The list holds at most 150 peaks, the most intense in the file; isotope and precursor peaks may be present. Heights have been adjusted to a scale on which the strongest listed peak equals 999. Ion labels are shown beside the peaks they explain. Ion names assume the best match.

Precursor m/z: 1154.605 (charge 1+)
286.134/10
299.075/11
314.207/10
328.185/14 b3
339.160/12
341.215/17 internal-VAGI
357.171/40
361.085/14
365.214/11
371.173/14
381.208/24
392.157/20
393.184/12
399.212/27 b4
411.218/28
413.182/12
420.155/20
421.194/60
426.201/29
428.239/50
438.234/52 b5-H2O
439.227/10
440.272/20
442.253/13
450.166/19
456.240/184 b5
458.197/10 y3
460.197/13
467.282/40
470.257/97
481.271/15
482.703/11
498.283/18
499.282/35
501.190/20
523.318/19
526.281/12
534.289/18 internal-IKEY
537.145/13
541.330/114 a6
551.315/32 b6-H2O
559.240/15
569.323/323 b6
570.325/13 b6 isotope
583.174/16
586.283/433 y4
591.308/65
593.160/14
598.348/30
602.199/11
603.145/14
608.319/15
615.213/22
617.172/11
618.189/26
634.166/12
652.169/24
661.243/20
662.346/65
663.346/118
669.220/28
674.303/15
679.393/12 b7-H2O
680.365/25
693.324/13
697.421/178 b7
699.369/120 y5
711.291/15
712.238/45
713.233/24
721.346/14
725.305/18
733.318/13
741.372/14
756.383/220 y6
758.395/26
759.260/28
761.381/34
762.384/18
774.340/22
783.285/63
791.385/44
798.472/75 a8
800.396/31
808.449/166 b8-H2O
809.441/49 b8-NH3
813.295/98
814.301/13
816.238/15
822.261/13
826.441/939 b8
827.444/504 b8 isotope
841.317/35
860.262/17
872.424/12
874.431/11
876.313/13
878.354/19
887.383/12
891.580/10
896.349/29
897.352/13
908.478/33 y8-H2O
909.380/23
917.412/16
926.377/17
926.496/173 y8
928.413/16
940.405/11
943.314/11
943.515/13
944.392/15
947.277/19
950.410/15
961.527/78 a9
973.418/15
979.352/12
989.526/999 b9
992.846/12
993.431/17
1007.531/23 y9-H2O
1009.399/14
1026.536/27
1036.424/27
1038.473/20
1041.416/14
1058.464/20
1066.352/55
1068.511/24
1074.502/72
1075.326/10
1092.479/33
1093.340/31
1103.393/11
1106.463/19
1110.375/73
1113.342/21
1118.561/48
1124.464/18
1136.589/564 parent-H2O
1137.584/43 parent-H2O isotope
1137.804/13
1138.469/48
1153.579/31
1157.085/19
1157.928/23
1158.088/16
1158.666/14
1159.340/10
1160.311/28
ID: EVVAGIKEYF [almost certain, 99%]
Modified residues: none | Calculated monoisotopic mass: 1153.6019 Da | Intensity explained: 65% | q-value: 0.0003 | Precursor neutral mass: 1153.598 Da | Residues whose order the peaks leave open: E1-V2

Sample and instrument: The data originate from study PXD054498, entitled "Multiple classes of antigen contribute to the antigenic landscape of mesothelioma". Sample source (organism): Homo sapiens. Sample conditions: material: pleural effusion cells; clinical group: epithelioid malignant pleural mesothelioma; extract: HLA class I peptides (W6/32 immunoprecipitation). Proteolytic digestion was not part of the sample preparation. The peptides were measured on Bruker Daltonics timsTOF series.